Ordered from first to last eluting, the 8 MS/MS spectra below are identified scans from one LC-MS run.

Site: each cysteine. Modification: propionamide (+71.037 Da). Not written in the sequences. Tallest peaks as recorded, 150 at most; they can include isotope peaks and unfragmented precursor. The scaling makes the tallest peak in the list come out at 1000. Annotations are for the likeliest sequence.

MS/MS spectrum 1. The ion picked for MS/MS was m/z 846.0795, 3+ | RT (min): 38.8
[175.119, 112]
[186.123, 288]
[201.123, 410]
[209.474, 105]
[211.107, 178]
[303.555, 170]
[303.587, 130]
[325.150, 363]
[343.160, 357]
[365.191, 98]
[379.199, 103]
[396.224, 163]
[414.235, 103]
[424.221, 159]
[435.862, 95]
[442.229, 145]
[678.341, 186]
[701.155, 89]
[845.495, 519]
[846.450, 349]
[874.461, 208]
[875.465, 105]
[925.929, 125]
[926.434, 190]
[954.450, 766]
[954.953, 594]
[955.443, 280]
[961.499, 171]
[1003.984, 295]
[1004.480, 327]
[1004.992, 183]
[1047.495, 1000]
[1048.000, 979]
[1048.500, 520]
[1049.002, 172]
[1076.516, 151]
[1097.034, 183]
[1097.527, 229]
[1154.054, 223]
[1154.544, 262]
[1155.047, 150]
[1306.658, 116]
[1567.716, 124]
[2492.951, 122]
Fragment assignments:
  175.119 y1+
  678.341 y6+
  874.461 y8+
  961.499 y9+
  1076.516 y10+
  954.450 y18++
  1003.984 y19++
  1047.495 y20++
  1097.034 y21++
  1154.054 y22++
  343.160 b3+
  442.229 b4+
  186.123 y3-H2O++
  211.107 b2-H2O+
  325.150 b3-H2O+
  424.221 b4-H2O+
  201.123 a2+
  414.235 a4+
  875.465 y8+ M+1
  954.953 y18++ M+1
  1004.480 y19++ M+1
  1048.000 y20++ M+1
  1048.500 y20++ M+2
  1049.002 y20++ M+3
  1097.527 y21++ M+1
Top hit: EVNVSVGSQQSDTKDSPVSSDITR with an M+1 precursor
Match confidence: very likely, 90%

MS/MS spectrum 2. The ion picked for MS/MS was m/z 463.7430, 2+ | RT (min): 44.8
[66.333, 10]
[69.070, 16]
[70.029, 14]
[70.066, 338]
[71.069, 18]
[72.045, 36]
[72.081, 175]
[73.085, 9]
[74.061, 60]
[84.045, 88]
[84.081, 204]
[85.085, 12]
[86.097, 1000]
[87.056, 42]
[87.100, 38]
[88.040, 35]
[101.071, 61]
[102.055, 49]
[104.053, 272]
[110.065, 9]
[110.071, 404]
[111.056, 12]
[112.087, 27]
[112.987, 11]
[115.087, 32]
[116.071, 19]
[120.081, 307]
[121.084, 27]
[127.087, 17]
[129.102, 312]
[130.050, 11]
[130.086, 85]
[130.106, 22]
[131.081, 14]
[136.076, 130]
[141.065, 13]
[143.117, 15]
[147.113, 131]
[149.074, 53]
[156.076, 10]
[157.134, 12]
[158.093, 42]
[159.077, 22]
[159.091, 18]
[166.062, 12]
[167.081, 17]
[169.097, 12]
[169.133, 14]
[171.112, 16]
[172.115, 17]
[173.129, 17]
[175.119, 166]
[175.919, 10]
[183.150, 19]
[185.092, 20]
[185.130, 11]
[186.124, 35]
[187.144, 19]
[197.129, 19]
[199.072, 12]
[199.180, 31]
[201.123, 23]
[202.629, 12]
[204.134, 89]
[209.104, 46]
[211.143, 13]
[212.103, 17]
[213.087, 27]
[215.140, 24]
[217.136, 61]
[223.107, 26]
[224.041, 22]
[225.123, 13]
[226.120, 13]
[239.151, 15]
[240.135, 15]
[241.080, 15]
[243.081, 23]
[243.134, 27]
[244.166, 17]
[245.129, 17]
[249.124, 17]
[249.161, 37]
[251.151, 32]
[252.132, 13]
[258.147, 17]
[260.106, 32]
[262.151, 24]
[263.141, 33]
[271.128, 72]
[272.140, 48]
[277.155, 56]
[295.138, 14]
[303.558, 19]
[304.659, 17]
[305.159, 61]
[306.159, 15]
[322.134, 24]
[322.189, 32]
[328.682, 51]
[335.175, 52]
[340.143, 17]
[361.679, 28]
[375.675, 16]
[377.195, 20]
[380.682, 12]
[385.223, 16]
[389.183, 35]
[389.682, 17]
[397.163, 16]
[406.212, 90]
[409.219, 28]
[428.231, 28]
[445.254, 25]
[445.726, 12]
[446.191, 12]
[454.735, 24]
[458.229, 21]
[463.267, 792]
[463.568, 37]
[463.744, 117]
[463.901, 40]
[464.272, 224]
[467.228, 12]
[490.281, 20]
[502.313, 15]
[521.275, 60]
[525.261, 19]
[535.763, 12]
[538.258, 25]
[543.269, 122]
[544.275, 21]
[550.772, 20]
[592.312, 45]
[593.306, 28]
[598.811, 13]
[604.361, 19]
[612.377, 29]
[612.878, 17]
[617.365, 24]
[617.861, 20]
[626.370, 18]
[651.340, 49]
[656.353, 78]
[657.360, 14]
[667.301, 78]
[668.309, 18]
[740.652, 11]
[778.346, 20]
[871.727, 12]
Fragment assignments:
  147.113 y1+
  204.134 y2+
  335.175 y3+
  406.212 y4+
  543.269 y5+
  272.140 y5++
  656.353 y6+
  328.682 y6++
  385.223 y7++
  271.128 b2+
  521.275 b4+
  592.312 b5+
  129.102 y1-H2O+
  130.086 y1-NH3+
  186.124 y2-H2O+
  389.183 y4-NH3+
  252.132 b4-H2O++
  130.050 a1+
  243.134 a2+
  454.735 precursor-H2O++
  463.744 precursor++
  209.104 int(HA)
  251.151 int(LH)
  260.106 int(AMG)
  322.189 int(LHA)
  340.143 int(HAM)
  397.163 int(HAMG)
  84.045 Imm-E-H2O
  84.081 Imm-K-NH3
  86.097 Imm-L/I
  102.055 Imm-E
  104.053 Imm-M
  110.071 Imm-H
  85.085 Imm-K-NH3 M+1
  87.100 Imm-L/I M+1
  130.106 y1-H2O+ M+1
  544.275 y5+ M+1
  657.360 y6+ M+1
Top hit: [Formyl]-EILHAMGK
Match confidence: very likely, 90%

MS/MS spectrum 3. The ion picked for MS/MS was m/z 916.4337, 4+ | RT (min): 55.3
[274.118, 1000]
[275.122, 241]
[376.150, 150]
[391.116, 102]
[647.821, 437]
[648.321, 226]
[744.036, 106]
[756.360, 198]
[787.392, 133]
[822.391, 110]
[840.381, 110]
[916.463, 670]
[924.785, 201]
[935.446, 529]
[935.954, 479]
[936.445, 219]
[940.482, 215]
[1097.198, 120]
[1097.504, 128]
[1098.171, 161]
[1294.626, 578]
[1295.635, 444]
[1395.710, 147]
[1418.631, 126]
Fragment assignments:
  756.360 y6+
  940.482 y8+
  1294.626 y11+
  647.821 y11++
  1395.710 y12+
  935.446 y16++
  1097.198 y29+++
  274.118 b2+
  840.381 b15++
  376.150 int(PYD)
  275.122 b2+ M+1
  648.321 y11++ M+1
  935.954 y16++ M+1
  1295.635 y11+ M+1
Top hit: SWVNQM[Oxidation]ESQTGEASKLPYDVTPEQALSHEEVR with an M+1 precursor
Match confidence: very likely, 85%
Not ruled out: another sequence or form (long shot, 15%)

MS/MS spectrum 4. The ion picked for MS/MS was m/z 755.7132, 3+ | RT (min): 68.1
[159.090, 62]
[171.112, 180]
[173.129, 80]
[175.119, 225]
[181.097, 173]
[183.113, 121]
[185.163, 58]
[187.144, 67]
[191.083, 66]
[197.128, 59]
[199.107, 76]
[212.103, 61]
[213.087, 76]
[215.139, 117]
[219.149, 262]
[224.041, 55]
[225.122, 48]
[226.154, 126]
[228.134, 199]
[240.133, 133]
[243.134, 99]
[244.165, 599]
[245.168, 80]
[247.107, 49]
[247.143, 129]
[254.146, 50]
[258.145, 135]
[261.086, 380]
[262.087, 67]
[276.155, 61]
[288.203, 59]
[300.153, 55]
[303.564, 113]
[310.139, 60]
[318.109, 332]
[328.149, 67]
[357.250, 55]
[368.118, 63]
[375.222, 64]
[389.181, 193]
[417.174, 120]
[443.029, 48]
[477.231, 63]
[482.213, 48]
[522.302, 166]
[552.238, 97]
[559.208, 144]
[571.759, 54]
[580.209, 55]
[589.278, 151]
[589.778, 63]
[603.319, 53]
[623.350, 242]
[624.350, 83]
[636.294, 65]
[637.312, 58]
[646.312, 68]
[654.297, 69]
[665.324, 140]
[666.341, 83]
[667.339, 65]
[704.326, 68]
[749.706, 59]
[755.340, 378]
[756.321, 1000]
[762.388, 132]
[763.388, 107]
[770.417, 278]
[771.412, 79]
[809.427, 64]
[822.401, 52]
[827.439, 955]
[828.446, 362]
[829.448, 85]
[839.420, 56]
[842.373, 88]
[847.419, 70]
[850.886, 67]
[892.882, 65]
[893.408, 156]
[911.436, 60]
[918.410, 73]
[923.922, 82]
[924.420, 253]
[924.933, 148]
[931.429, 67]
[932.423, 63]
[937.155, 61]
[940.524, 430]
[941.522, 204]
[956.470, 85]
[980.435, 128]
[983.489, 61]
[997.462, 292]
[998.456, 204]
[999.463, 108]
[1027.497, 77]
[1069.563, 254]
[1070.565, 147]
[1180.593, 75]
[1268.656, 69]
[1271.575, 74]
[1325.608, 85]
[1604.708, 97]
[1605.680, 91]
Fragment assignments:
  175.119 y1+
  288.203 y2+
  522.302 y4+
  623.350 y5+
  770.417 y6+
  827.439 y7+
  940.524 y8+
  1069.563 y9+
  247.143 b2+
  997.462 b8+
  809.427 y7-H2O+
  980.435 b8-NH3+
  589.278 b10-H2O++
  654.297 b11-NH3++
  219.149 a2+
  749.706 precursor-NH3+++
  300.153 int(ELG)
  310.139 int(PTE-H2O)
  328.149 int(PTE)
  589.778 b10-H2O++ M+1
  624.350 y5+ M+1
  828.446 y7+ M+1
  829.448 y7+ M+2
  941.522 y8+ M+1
  1070.565 y9+ M+1
Top hit: FVEKYDTNPTELGFTSFIR with an M+1 precursor
Match confidence: near certain, 99%

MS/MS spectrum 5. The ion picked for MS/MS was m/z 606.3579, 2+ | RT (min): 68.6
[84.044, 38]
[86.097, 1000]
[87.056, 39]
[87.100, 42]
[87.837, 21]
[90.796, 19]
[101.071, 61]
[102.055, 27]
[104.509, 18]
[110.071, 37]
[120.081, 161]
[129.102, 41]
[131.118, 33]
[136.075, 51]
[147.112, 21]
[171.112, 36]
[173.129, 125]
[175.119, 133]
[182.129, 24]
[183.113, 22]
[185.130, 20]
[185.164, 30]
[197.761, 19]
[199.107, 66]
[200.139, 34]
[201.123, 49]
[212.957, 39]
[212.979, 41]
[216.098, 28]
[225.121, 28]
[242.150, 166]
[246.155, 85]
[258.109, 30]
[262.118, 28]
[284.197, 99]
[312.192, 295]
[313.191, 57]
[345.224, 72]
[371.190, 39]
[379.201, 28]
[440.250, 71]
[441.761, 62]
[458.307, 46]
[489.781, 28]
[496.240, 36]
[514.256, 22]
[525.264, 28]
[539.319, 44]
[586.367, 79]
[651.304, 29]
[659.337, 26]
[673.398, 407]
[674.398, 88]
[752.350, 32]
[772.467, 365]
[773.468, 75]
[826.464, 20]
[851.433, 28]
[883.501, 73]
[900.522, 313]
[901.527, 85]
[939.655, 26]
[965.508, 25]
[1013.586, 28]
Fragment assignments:
  175.119 y1+
  246.155 y2+
  345.224 y3+
  458.307 y4+
  586.367 y5+
  673.398 y6+
  772.467 y7+
  900.522 y8+
  199.107 b2+
  312.192 b3+
  440.250 b4+
  539.319 b5+
  883.501 y8-NH3+
  441.761 y8-H2O++
  171.112 a2+
  284.197 a3+
  216.098 int(SQ)
  242.150 int(IQ)
  84.044 Imm-Q-NH3
  86.097 Imm-L/I
  101.071 Imm-Q
  87.100 Imm-L/I M+1
  674.398 y6+ M+1
  773.468 y7+ M+1
  901.527 y8+ M+1
Top hit: [Formyl]-AVIQVSQIVAR
Match confidence: very likely, 90%

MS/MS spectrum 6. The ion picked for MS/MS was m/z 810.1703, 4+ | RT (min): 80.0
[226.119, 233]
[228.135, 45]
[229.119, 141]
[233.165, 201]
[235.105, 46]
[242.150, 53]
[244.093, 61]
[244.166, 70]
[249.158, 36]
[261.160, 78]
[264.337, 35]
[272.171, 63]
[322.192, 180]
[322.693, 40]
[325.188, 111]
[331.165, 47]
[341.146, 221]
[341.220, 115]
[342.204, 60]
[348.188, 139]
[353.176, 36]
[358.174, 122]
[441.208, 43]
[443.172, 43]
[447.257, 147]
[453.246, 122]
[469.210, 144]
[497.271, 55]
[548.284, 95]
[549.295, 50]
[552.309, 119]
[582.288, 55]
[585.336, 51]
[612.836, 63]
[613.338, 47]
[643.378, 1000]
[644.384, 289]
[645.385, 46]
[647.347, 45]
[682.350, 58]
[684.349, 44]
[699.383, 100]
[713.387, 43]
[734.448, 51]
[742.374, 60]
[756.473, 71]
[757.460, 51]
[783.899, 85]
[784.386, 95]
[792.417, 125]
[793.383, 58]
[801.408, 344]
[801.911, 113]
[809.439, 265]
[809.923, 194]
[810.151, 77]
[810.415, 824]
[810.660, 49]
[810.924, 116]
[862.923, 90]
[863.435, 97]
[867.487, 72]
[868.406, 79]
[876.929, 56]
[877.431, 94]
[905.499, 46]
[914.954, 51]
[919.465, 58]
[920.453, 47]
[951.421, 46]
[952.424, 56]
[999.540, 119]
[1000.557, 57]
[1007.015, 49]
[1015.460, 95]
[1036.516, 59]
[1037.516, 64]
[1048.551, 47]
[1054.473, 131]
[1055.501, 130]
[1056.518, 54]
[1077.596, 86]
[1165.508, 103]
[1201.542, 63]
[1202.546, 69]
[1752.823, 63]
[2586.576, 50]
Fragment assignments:
  348.188 y3+
  447.257 y4+
  643.378 y6+
  322.192 y6++
  756.473 y7+
  999.540 y9+
  612.836 y11++
  1055.501 y18++
  261.160 b2+
  585.336 b5+
  713.387 b6+
  1007.015 b17++
  331.165 y3-NH3+
  867.487 y8-NH3+
  233.165 a2+
  809.923 precursor++++
  242.150 int(ALG)
  325.188 int(PNL)
  341.146 int(PQD)
  341.220 int(LQV)
  453.246 int(PNLQ)
  497.271 int(PVVNS)
  582.288 int(PQDQL)
  699.383 int(PNLQVF)
  322.693 y6++ M+1
  613.338 y11++ M+1
  644.384 y6+ M+1
  645.385 y6+ M+2
Top hit: LFPNLQVFPALGNHDYWPQDQLPVVNSK with an M+1 precursor
Match confidence: very likely, 90%

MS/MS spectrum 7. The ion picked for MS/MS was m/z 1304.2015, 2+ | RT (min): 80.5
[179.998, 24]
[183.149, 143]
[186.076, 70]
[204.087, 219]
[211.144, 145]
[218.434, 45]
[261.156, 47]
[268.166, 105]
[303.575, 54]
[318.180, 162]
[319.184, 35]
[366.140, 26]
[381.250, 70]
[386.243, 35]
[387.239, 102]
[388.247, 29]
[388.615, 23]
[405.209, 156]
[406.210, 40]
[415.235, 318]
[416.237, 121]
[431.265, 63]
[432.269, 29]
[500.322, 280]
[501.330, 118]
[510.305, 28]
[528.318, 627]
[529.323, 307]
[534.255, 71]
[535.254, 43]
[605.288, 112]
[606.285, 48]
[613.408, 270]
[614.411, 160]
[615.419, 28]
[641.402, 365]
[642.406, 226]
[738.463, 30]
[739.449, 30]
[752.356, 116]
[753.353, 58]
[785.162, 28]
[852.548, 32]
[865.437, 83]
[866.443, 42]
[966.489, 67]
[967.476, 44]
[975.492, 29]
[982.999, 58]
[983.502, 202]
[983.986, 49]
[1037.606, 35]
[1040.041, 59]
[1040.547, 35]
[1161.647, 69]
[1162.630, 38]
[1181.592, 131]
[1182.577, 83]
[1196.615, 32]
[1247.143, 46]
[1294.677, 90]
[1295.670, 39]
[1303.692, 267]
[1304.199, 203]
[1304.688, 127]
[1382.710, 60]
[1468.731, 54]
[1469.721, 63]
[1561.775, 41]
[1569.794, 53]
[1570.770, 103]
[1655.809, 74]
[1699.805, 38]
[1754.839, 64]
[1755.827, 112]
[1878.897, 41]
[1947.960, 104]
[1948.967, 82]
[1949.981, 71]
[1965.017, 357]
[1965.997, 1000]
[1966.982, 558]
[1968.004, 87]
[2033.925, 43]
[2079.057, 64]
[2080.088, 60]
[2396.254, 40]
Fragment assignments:
  261.156 y2+
  318.180 y3+
  405.209 y4+
  534.255 y5+
  605.288 y6+
  752.356 y7+
  865.437 y8+
  966.489 y9+
  1181.592 y11+
  1294.677 y12+
  1468.731 y14+
  1569.794 y15+
  1755.827 y17+
  1965.997 y19+
  983.502 y19++
  2079.057 y20+
  1040.041 y20++
  2396.254 y23+
  1247.143 y24++
  211.144 b2+
  381.250 b4+
  528.318 b5+
  641.402 b6+
  738.463 b7+
  1037.606 b10+
  1947.960 y19-H2O+
  510.305 b5-H2O+
  183.149 a2+
  500.322 a5+
  613.408 a6+
  1303.692 precursor++
  268.166 int(PIG)
  415.235 int(PIGF)
  431.265 int(IGFI)
  319.184 y3+ M+1
  406.210 y4+ M+1
  416.237 int(PIGF) M+1
  432.269 int(IGFI) M+1
  501.330 a5+ M+1
  529.323 b5+ M+1
  535.254 y5+ M+1
  614.411 a6+ M+1
  615.419 a6+ M+2
  642.406 b6+ M+1
  753.353 y7+ M+1
  866.443 y8+ M+1
  1040.547 y20++ M+1
  1295.670 y12+ M+1
  1304.199 precursor++ M+1
  1469.721 y14+ M+1
  1948.967 y19-H2O+ M+1
  1949.981 y19-H2O+ M+2
Top hit: IPIGFIPLGQ[Deamidated]TSSLSQTLFAESGNK with an M+1 precursor
Match confidence: very likely, 85%
Not ruled out: another sequence or form (long shot, 15%)

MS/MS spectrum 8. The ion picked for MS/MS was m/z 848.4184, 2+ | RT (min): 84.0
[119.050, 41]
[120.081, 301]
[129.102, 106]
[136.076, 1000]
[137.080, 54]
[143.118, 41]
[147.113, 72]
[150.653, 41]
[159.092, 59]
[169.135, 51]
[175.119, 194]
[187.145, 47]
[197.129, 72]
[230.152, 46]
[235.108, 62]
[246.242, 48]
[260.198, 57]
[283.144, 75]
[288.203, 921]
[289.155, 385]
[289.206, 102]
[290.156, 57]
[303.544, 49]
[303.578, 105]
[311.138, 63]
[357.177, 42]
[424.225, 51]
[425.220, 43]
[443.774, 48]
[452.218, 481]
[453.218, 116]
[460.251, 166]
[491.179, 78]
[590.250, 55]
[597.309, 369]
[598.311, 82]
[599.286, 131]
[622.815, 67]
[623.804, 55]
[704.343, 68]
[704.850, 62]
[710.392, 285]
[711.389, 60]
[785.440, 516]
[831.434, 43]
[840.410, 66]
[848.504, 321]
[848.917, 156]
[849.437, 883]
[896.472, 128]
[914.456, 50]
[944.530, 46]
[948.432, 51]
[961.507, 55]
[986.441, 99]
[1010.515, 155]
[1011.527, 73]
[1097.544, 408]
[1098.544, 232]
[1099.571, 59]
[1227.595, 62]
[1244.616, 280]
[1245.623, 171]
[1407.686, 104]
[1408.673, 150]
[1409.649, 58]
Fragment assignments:
  175.119 y1+
  288.203 y2+
  460.251 y4+
  597.309 y5+
  710.392 y6+
  896.472 y7+
  1010.515 y8+
  1097.544 y9+
  1244.616 y10+
  622.815 y10++
  1407.686 y11+
  704.343 y11++
  289.155 b2+
  452.218 b3+
  599.286 b4+
  986.441 b7+
  1227.595 y10-NH3+
  424.225 a3+
  235.108 int(FS)
  283.144 int(YF-CO)
  311.138 int(YF)
  120.081 Imm-F
  136.076 Imm-Y
  159.092 Imm-W
  137.080 Imm-Y M+1
  289.206 y2+ M+1
  290.156 b2+ M+1
  453.218 b3+ M+1
  598.311 y5+ M+1
  704.850 y11++ M+1
  711.389 y6+ M+1
  1011.527 y8+ M+1
  1098.544 y9+ M+1
  1245.623 y10+ M+1
Top hit: [Formyl]-FLYFSNWLHGDLR
Match confidence: very likely, 90%

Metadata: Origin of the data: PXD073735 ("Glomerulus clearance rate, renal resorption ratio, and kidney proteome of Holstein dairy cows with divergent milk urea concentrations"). Taxon: Bos taurus. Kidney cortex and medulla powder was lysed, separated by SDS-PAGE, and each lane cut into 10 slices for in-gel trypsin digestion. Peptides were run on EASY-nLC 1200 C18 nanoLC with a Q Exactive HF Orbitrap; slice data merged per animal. Sample details: strain: German Holstein; material: kidney cortex and medulla; medium: total mixed ration, 15% crude protein. Proteins were digested with trypsin. Spectra were acquired on Q Exactive HF.